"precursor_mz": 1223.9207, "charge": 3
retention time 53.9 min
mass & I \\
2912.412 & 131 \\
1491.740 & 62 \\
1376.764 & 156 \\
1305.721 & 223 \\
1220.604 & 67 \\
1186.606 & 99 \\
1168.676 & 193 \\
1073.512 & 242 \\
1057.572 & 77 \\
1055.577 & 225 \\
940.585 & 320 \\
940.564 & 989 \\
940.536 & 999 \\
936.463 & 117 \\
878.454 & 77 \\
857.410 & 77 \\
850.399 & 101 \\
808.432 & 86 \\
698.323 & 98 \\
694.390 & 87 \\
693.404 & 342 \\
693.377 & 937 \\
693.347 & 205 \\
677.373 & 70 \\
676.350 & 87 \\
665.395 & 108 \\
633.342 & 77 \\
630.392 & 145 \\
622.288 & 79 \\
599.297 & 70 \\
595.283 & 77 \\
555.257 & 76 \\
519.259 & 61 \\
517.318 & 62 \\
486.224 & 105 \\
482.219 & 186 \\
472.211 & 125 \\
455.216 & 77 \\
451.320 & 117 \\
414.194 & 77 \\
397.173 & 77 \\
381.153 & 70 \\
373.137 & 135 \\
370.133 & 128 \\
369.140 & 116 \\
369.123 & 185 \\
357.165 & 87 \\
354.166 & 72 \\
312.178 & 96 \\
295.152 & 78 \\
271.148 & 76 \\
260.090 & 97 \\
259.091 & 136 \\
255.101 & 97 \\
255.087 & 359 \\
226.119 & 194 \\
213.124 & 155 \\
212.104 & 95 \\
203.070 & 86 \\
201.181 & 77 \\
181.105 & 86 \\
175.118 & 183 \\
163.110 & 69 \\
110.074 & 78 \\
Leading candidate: [Acetyl]-AVSDGSPTPQMVGNAFVEQYYSILHQDPGQVHR [highly likely]
PTMs: acetylation on the N-terminus; Elemental formula: C161H241N45O52S; Monoisotopic mass: 3668.7318 Da; Share of listed intensity explained: 26%; Bond coverage: 8 of 32; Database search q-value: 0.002; Observed mass: 3668.740 Da; Order not fixed by the main ion series: A1-V2, S3-G5, S6-I23, Q26-D27, P28-V31
Peak labels: 693.38 is y6 | 1073.51 is y9 | 175.12 is y1 | 213.12 is b2 | 472.21 is b5 | 936.46 is y8 | 1186.61 is y10 | 260.09 is internal SDG | 312.18 is y2 | 676.35 is y6-NH3 | 694.39 is y6 M+1 | 295.15 is y2-NH3 | 397.17 is b4-H2O | 555.26 is internal PTPQM | 381.15 is internal HQD | 1220.60 is y21-H2O^2+ | 519.26 is internal PGQVH

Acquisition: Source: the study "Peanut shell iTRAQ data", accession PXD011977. Biological source: Arachis hypogaea. Sample details: run type: fraction series; material: shell; extract: high-pH reversed-phase peptide fraction; itraq channels: mixed treatment conditions. Digestion was done with trypsin. What were the spectra measured on? TripleTOF 5600.